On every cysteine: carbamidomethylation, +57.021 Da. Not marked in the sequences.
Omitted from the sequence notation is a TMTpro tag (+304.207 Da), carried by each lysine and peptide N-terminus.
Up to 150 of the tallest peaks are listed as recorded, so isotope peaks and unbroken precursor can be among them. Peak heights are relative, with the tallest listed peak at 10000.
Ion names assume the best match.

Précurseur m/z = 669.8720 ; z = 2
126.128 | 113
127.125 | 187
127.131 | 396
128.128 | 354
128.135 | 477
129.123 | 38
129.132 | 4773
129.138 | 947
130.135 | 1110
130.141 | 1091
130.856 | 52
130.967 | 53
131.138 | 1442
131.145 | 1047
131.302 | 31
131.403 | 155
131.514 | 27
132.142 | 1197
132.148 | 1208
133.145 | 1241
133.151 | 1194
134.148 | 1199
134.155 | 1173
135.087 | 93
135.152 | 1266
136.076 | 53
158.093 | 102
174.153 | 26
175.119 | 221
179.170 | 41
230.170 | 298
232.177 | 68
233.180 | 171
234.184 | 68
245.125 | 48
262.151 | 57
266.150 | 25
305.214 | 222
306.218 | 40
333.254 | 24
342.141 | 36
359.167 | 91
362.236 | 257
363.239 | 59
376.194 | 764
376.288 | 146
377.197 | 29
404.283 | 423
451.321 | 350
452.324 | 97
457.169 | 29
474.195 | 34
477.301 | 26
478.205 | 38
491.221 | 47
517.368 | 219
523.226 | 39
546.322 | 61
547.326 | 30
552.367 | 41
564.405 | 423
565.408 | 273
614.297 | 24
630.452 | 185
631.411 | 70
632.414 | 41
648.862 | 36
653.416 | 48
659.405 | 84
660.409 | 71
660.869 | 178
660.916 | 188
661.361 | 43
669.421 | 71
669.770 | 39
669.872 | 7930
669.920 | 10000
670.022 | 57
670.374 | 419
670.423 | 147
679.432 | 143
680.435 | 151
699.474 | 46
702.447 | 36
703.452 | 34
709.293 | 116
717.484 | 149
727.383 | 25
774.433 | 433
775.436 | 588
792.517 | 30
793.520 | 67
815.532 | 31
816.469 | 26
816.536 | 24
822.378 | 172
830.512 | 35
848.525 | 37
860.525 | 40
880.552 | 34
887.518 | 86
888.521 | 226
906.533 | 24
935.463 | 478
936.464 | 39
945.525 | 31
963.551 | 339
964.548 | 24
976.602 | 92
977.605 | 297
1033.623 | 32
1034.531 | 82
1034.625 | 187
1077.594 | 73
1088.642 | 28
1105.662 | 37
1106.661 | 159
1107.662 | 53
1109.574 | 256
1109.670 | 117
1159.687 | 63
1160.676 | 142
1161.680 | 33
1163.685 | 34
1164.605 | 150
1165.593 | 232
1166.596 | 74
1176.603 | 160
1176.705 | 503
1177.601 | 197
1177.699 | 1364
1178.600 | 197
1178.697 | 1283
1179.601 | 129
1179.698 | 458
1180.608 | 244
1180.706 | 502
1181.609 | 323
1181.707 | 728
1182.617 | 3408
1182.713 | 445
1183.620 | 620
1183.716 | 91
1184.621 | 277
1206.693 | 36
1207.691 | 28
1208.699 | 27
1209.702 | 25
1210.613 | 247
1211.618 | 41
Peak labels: reporter = 126.128, reporter = 127.125, reporter = 127.131, reporter = 128.128, reporter = 128.135, reporter = 129.132, reporter = 129.138, reporter = 130.135, reporter = 130.141, reporter = 131.138, reporter = 131.145, reporter = 132.142, reporter = 132.148, reporter = 133.145, reporter = 133.151, reporter = 134.148, reporter = 134.155, reporter = 135.152, y1-NH3+ = 158.093, y1+ = 175.119, y2-NH3+ = 245.125, y2+ = 262.151, whole tag = 305.214, whole tag isotope = 306.218, y3-NH3+ = 359.167, y3+ = 376.194, a1+ = 376.288, y3+ isotope = 377.197, b1+ = 404.283, y4-NH3+ = 474.195, y4+ = 491.221, b2+ = 517.368, b3+ = 630.452, precursor-H2O++ = 660.869, precursor-NH3++ = 661.361, precursor++ = 669.872, precursor++ isotope = 670.374, b4-H2O+ = 699.474, y6+ = 709.293, b4+ = 717.484, y7+ = 822.378, b5-H2O+ = 830.512, b5+ = 848.525, y8+ = 935.463, y8+ isotope = 936.464, b6+ = 963.551, b6+ isotope = 964.548, b7+ = 1077.594
Best match: VILSMDNSR [99%]
Mods: only the fixed ones | Chemical formula: C50[13C]7H100N14[15N]2O18S | Share of listed intensity explained: 53% | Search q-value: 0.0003 | From protein: Keratin, type II cytoskeletal 2 epidermal (KRT2, P35908) | Location: 333-341 | Measured neutral mass: 1337.729 Da | Stretches of unproven order: none

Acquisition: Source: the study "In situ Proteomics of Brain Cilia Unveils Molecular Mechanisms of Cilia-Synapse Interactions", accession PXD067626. Sample origin: Mus musculus. Sample conditions: extract: streptavidin-enriched biotinylated proteins; fraction: fraction 7. Proteins were subjected to digestion with trypsin. Fragment ions were generated by HCD.